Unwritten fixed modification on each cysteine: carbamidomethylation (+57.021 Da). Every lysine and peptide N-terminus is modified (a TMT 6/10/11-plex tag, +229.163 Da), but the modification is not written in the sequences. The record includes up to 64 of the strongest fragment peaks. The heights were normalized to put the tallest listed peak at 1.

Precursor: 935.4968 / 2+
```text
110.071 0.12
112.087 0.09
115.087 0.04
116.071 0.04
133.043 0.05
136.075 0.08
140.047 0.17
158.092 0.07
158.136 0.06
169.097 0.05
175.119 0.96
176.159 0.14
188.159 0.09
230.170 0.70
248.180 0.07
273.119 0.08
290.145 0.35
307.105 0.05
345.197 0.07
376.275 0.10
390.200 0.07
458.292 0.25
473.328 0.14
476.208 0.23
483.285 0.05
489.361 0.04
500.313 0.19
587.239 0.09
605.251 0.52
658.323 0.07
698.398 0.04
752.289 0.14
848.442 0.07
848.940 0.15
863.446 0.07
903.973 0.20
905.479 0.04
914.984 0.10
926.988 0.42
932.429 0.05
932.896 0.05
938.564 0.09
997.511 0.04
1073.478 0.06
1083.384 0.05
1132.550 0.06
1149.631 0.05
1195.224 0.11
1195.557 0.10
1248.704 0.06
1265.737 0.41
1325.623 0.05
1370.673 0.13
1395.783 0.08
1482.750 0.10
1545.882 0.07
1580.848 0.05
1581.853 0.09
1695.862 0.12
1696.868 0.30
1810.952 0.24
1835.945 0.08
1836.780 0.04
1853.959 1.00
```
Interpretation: GGRPVIEVIDEGEDR
Reliability: 0.90
Next best: -
Modifications: only the fixed ones
Elemental formula: C76[13C]4H133N22[15N]O28
Calculated mass: 1868.9795 Da
Share of listed intensity explained: 49%
Bonds covered: 6 of 14
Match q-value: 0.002
Protein match: Gelsolin-like domain-containing protein (NEMVEDRAFT_v1g177729, A7RGU9)
Position in protein: 233-247
Organism: Nematostella vectensis
Peak identities: R-NH3 immonium at 112.087; y1-NH3 at 158.092; y1 at 175.119; tag ion at 230.170; y2-NH3 at 273.119; y2 at 290.145; y4 at 476.208; b3-NH3 at 483.285; b3 at 500.313; y5-H2O at 587.239; y5 at 605.251; b14^2+ at 848.442; prec-NH3^2+ at 926.988; y8 at 932.429; b7 at 938.564; b10-NH3 at 1248.704; b10 at 1265.737; y12 at 1370.673; b13 at 1580.848; b13 M+1 at 1581.853; b14 at 1695.862

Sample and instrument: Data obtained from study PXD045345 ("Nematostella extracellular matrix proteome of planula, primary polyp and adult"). Biological source: Nematostella vectensis. The sample: material: decellularized mesoglea (extracellular matrix). Digestion protease: trypsin. What were the spectra measured on? Q Exactive.